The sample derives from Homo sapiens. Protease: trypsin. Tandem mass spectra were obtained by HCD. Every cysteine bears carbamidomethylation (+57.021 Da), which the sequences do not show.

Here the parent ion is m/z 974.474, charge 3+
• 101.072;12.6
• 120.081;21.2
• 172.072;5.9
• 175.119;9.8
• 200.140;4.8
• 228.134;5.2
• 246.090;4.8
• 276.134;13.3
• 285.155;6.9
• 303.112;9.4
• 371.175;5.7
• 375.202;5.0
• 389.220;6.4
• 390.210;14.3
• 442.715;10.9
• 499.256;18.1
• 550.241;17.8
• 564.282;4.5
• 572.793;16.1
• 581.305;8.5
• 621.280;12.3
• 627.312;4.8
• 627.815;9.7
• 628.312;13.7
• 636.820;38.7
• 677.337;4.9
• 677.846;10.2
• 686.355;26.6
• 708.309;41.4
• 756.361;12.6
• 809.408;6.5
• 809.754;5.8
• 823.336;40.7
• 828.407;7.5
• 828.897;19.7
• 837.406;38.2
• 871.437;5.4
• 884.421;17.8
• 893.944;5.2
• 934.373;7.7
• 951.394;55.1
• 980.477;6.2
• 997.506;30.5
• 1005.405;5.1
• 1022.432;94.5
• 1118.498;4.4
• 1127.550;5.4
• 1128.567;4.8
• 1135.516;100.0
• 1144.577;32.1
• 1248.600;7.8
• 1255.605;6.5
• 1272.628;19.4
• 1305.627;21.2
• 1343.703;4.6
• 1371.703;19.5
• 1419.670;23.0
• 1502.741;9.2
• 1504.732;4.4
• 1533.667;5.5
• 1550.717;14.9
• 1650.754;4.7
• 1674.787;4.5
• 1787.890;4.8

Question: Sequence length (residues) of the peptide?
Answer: 25 amino acid residues.

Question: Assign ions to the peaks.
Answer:
175.119 → y1 +R
390.210 → y3 +SQ
550.241 → y4 +C
621.280 → y5 +A
708.309 → y6 +S
823.336 → y7 +D
951.394 → y8 +Q
1022.432 → y9 +A
1135.516 → y10 +L
1248.600 → y11 +I
1305.627 → y12 +G
1419.670 → y13 +N
1550.717 → y14 +M
756.361 → b6
884.421 → b7 +Q
442.715 → b7++
997.506 → b8 +L
499.256 → b8++
1144.577 → b9 +F
572.793 → b9++
1272.628 → b10 +Q
636.820 → b10++
1371.703 → b11 +V
686.355 → b11++
1502.741 → b12 +M
837.406 → b14++ +NG
893.944 → b15++ +I
934.373 → y8-NH3
1005.405 → y9-NH3
1118.498 → y10-NH3
1533.667 → y14-NH3
980.477 → b8-NH3
1127.550 → b9-NH3
564.282 → b9-NH3++
1255.605 → b10-NH3
627.815 → b10-H2O++
628.312 → b10-NH3++
677.846 → b11-NH3++
828.407 → b14-H2O++
828.897 → b14-NH3++
101.072 → a1
1343.703 → a11
172.072 → NG internal
200.140 → QV-CO internal
228.134 → QV internal
246.090 → MN internal
276.134 → FQ internal
285.155 → NGI internal
303.112 → MNG internal
375.202 → FQV internal
389.220 → QLF internal
120.081 → immonium F

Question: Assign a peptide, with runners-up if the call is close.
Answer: QDQRVEQLFQVMNGILAQDSACSQR, probability 99%